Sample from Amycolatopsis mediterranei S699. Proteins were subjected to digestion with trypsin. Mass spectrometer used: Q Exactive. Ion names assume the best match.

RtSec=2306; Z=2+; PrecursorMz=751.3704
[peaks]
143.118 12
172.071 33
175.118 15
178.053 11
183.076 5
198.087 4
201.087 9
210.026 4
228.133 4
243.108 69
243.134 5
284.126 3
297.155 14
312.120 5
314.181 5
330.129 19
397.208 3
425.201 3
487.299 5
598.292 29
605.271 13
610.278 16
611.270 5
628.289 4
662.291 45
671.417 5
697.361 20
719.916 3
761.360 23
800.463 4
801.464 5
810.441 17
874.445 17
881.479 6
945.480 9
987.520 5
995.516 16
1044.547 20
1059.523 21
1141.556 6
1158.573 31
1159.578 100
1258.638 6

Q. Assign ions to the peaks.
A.
  175.118 y1
  605.271 y5
  662.291 y6
  761.360 y7
  874.445 y8
  945.480 y9
  1059.523 y10
  201.087 b2
  330.129 b3
  628.289 b6
  598.292 y6-CH4SO
  697.361 y7-CH4SO
  810.441 y8-CH4SO
  881.479 y9-CH4SO
  183.076 b2-H2O
  312.120 b3-H2O
  425.201 b4-H2O
  610.278 b6-H2O
  611.270 b6-NH3
  284.126 internal GPE

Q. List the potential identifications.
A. EAEINALVGPEGM(ox)R (confidence 99%)
Looks chimeric with: GNAVDGGEEAIQALR (2+, m/z 750.37): b2 172.071, b3 243.108, y4 487.299, y6 671.417, y7 800.463, y11 1158.573